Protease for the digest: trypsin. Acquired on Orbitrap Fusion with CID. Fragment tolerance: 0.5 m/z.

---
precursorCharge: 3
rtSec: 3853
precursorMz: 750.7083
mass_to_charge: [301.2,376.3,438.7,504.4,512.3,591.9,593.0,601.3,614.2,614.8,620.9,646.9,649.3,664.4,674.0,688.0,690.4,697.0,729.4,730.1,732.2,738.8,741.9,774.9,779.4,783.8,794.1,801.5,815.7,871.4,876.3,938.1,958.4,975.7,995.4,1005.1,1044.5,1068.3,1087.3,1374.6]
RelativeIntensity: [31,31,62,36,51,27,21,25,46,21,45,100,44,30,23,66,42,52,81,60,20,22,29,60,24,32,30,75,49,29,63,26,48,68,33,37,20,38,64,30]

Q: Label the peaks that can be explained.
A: 376.3 is y_1, 438.7 is y_5++, 504.4 is y_2, 512.3 is y_6++, 614.2 is b_11++, 646.9 is y_9++, 664.4 is y_3, 688.0 is b_12++, 690.4 is y_10++, 779.4 is y_4, 794.1 is b_14++, 815.7 is y_12++, 871.4 is b_7, 876.3 is y_5, 938.1 is b_16++, 958.4 is b_8, 1005.1 is y_15++, 1374.6 is b_12

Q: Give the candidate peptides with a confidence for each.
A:
1. IQLEHHISPGDFPDC(+57.02)QK(+229.16) (confident)

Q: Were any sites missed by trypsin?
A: None.

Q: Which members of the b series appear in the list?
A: b7, b8, b11, b12, b14 and b16.